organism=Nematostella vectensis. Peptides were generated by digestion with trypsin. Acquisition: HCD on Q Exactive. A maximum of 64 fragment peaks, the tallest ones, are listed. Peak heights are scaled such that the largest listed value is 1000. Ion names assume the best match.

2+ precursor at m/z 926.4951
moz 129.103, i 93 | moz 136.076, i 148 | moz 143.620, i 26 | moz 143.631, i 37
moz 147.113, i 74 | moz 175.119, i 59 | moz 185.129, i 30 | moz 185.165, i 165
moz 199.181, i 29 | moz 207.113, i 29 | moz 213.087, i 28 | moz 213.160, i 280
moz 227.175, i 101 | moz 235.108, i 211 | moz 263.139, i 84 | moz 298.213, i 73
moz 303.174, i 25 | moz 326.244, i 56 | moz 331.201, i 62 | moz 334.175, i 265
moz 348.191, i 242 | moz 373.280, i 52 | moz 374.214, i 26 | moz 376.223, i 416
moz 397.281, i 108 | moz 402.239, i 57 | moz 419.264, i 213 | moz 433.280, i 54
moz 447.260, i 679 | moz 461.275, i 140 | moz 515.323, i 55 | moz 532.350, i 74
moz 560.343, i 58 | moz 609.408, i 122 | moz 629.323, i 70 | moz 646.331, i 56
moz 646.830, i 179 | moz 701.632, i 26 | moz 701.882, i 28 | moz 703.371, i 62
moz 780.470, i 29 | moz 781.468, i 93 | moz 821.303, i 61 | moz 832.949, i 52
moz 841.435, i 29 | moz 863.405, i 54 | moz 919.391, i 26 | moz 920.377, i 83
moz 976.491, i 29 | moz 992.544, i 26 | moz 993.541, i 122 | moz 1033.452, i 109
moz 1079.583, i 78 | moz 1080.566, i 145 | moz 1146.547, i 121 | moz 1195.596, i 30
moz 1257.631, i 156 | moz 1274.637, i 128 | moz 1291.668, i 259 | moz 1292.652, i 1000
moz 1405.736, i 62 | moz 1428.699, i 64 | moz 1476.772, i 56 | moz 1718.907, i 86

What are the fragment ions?
147.113 y1; 373.280 y3; 609.408 y5; 781.468 y7; 993.541 y9; 1080.566 y10; 1195.596 y11; 1292.652 y12; 646.830 y12^2; 1405.736 y13; 703.371 y13^2; 1476.772 y14; 213.160 b2; 376.223 b3; 447.260 b4; 560.343 b5; 129.103 y1-H2O; 1274.637 y12-H2O; 841.435 b8-H2O; 185.165 a2; 419.264 a4; 532.350 a5; 185.129 int. AL; 199.181 int. LL-CO; 207.113 int. YA-CO; 213.087 int. PD; 227.175 int. LL; 235.108 int. YA; 263.139 int. VY; 326.244 int. VLL; 334.175 int. VYA; 348.191 int. YAL; 136.076 Y immonium

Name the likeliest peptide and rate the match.
IVYALPDSPDGN[Deamidated]HVLLK, 0.95

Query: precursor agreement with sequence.
The expected m/z is 926.4962, making the error -1.2 ppm.

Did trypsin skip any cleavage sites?
Zero missed sites.

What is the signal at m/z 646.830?
m/z 646.830 is due to y12^2, that is, the last 12 residues (PDSPDGNHVLLK), charge 2+.

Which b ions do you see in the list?
b2, b3, b4 and b5.